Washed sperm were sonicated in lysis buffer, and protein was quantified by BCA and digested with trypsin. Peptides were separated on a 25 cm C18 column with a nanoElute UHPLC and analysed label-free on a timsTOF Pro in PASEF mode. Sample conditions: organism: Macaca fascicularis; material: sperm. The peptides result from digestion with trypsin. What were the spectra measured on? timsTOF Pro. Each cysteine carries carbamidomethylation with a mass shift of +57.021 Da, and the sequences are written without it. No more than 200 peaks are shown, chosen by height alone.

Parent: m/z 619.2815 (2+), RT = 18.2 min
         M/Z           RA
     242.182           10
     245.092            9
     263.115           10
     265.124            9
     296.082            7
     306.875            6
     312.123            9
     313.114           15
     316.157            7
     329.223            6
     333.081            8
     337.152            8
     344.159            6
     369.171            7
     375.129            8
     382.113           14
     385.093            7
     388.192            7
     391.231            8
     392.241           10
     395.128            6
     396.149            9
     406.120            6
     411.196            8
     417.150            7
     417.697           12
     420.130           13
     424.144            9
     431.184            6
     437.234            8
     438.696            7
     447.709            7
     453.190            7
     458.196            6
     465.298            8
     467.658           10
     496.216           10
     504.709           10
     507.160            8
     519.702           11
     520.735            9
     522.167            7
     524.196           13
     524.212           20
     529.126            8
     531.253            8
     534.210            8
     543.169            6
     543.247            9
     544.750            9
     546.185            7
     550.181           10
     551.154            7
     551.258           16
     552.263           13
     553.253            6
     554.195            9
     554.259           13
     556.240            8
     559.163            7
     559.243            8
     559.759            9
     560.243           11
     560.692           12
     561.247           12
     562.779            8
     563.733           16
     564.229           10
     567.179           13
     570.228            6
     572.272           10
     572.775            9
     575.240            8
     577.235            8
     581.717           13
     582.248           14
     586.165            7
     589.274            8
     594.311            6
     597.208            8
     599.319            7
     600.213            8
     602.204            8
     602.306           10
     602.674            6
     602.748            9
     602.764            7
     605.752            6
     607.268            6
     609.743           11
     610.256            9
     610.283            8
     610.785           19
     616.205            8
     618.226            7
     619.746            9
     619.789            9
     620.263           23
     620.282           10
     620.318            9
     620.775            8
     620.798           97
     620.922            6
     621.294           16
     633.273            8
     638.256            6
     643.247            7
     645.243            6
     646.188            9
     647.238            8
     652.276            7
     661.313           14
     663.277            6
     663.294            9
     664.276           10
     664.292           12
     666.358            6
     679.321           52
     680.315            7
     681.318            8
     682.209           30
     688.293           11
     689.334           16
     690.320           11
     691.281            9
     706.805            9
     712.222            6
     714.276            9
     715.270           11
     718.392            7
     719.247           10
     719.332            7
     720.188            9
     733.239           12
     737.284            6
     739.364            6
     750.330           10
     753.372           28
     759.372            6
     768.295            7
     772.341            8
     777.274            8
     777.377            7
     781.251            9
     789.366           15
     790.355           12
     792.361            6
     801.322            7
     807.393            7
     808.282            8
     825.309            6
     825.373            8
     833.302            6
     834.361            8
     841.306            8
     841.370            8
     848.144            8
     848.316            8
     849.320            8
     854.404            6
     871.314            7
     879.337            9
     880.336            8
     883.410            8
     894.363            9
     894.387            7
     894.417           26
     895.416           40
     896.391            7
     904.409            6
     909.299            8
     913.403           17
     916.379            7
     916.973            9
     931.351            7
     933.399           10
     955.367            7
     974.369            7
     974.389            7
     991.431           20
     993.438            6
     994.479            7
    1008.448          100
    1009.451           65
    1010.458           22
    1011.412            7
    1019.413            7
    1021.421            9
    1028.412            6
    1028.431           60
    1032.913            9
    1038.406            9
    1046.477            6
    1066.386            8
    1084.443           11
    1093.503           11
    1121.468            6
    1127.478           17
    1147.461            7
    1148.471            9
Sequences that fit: {"TQNSQQCMLK": 0.70, "other": 0.30}
Precursor neutral mass: 1236.548 Da
Ion assignments: 391.23 (y3), 551.26 (y4), 679.32 (y5), 807.39 (y6), 894.42 (y7), 447.71 (y7++), 1008.45 (y8), 344.16 (b3), 431.18 (b4), 559.24 (b5), 790.36 (y6-NH3), 438.70 (y7-H2O++), 991.43 (y8-NH3), 496.22 (y8-NH3++), 559.76 (y9-H2O++), 560.24 (y9-NH3++), 316.16 (a3), 610.28 (parent-H2O++), 417.15 (internal QQC), 458.20 (internal QNSQ), 1009.45 (y8 isotope), 1010.46 (y8 2nd isotope)